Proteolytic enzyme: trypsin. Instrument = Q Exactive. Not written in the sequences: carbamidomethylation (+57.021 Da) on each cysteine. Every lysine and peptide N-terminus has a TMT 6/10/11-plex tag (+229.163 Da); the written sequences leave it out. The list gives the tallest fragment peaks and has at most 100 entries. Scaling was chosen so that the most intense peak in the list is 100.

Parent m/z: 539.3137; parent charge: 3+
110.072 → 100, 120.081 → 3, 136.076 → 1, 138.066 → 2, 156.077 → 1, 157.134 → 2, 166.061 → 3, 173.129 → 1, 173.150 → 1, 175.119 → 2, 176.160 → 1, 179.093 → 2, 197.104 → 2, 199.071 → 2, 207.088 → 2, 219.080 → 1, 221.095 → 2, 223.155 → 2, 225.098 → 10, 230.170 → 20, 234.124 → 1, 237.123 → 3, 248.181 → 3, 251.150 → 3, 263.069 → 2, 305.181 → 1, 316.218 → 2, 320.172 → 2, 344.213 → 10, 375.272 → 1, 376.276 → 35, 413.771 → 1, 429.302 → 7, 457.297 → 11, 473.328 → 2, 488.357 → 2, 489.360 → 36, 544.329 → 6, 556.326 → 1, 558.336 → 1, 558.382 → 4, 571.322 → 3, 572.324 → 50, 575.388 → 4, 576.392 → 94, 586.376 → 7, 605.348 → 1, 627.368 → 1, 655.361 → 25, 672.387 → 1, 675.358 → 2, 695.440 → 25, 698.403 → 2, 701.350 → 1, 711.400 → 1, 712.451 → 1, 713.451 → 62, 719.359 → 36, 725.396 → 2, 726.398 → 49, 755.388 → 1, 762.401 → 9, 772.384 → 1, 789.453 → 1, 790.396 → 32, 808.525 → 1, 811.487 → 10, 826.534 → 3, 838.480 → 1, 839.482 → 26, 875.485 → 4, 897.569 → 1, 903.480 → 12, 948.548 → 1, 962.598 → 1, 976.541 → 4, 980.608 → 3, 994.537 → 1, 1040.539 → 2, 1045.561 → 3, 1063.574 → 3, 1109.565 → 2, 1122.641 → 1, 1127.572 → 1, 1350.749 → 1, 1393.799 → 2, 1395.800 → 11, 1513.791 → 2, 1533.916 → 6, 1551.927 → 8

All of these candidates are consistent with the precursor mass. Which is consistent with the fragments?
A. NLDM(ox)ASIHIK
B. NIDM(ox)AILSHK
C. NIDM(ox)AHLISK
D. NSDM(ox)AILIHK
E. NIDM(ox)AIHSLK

The answer is E.

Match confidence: 0.99
Peak assignments: Imm-H = 110.072; int(HS-CO) = 197.104; int(HS-H2O) = 207.088; int(M(ox)A) = 219.080; int(IH-CO) = 223.155; int(HS) = 225.098; intact tag = 230.170; int(IH) = 251.150; int(DM(ox)) = 263.069; a1 = 316.218; b1 = 344.213; y1 = 376.276; y5^2 = 413.771; a2 = 429.302; b2 = 457.297; y2 = 489.360; a3 = 544.329; y3-H2O = 558.382; b3 = 572.324; y3 = 576.392; b4-CH4SO = 655.361; y4-H2O = 695.440; b4-H2O = 701.350; y4 = 713.451; b4 = 719.359; b5-CH4SO = 726.398; a5 = 762.401; b5-H2O = 772.384; b5 = 790.396; y5-H2O = 808.525; y5 = 826.534; b6-CH4SO = 839.482; a6 = 875.485; y6 = 897.569; b6 = 903.480; b7-CH4SO = 976.541; y7-CH4SO = 980.608; b7 = 1040.539; b8-CH4SO = 1063.574; b8-H2O = 1109.565; b8 = 1127.572